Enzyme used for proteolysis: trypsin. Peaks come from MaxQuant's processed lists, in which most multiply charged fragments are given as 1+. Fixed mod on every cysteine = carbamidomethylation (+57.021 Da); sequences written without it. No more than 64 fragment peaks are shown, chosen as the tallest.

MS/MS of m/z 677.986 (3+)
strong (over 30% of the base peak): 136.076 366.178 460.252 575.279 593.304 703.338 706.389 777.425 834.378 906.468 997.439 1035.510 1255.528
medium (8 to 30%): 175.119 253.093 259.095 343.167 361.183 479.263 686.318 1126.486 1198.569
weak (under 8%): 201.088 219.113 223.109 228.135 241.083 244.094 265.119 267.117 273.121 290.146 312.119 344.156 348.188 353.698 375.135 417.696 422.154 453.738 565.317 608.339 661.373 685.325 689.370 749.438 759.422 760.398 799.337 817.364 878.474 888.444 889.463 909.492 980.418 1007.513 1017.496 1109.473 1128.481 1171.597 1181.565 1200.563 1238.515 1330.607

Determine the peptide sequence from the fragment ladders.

Converting the precursor at m/z 677.986 (3+) to neutral mass gives 2030.936 Da.

y fragments, read from the C-terminus, starting with one water and one proton (19.018):
y1 175.119: +156.101 = R
y2 290.146: +115.027 = D
y3 361.183: +71.037 = A
y4 460.252: +99.069 = V
y5 575.279: +115.027 = D
y6 703.338: +128.059 = Q
y7 834.378: +131.040 = M
y8 997.439: +163.061 = Y
y9 1126.486: +129.047 = E
y10 1255.528: +129.042 = E
MH+ minus the last y ion: 776.42 = a stretch that the mass alone does not identify

b series, N-terminal residue first, counted from a proton (1.007):
b2 253.093: +252.086 = a gap (could be D + H, in either order)
b3 366.178: +113.085 = L/I
b4 479.263: +113.085 = L/I
b5 593.304: +114.041 = N
b6 706.389: +113.085 = L/I
b7 777.425: +71.036 = A
b8 906.468: +129.043 = E
b9 1035.510: +129.042 = E
b10 1198.569: +163.059 = Y

Together the steps give <252.086>LLNLAEEYMQDVADR, with each open stretch written as its mass. Mass does not tell L from I, so L stands for either.

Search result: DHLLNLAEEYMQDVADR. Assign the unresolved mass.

- DH: calculated 252.086, observed 252.086
Calculated mass 2030.937 Da; observed 2030.936 Da.

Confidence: 0.99
Fragment assignments: 175.119 y1; 290.146 y2; 361.183 y3; 460.252 y4; 575.279 y5; 703.338 y6; 834.378 y7; 417.696 y7++; 997.439 y8; 1126.486 y9; 1255.528 y10; 253.093 b2; 366.178 b3; 479.263 b4; 593.304 b5; 706.389 b6; 353.698 b6++; 777.425 b7; 906.468 b8; 453.738 b8++; 1035.510 b9; 1198.569 b10; 273.121 y2-NH3; 344.156 y3-NH3; 685.325 y6-H2O; 686.318 y6-NH3; 980.418 y8-NH3; 759.422 b7-H2O; 760.398 b7-NH3; 1017.496 b9-H2O; 878.474 a8; 1007.513 a9; 201.088 internal AE; 228.135 internal LN; 241.083 internal EE-H2O; 244.094 internal QD; 259.095 internal EE; 375.135 internal MQD; 422.154 internal EEY; 136.076 Imm-Y